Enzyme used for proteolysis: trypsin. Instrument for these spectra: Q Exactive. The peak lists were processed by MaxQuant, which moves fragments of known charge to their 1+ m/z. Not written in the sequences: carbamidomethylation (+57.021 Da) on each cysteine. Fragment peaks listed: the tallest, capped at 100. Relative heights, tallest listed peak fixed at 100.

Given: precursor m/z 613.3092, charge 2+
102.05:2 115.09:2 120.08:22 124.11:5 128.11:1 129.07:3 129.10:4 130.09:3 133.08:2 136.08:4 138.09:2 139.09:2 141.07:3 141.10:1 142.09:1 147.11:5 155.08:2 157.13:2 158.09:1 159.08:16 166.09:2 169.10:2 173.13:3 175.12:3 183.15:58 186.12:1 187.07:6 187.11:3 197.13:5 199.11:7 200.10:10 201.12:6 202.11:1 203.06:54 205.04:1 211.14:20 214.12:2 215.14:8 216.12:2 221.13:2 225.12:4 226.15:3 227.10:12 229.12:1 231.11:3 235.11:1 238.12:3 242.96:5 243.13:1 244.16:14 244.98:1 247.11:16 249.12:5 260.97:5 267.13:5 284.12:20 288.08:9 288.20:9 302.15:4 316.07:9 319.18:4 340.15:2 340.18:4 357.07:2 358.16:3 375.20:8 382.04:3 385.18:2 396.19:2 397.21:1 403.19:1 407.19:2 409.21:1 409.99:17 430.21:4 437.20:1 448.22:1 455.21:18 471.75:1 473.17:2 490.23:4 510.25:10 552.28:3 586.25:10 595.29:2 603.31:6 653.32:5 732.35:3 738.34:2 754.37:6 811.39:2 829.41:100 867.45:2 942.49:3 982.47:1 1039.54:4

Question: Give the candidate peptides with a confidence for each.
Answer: DAPLPELDMPK
Probability: 99%

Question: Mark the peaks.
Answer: imm(E) = 102.05 | y1-H2O = 129.10 | y1-NH3 = 130.09 | y1 = 147.11 | a2 = 159.08 | b2 = 187.07 | y2-H2O = 226.15 | y2 = 244.16 | b3 = 284.12 | internal LPE = 340.18 | y3 = 375.20 | b4 = 397.21 | internal PELD = 455.21 | y8 2+ = 471.75 | y4 = 490.23 | internal PELDM = 586.25 | y5 = 603.31 | y6 = 732.35 | y7-H2O = 811.39 | y7 = 829.41 | y8 = 942.49 | y9 = 1039.54

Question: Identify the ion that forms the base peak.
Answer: At m/z 829.41 the ion is y7, which denotes the last 7 residues (PELDMPK), charge 1+.

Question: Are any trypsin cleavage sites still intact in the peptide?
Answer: No.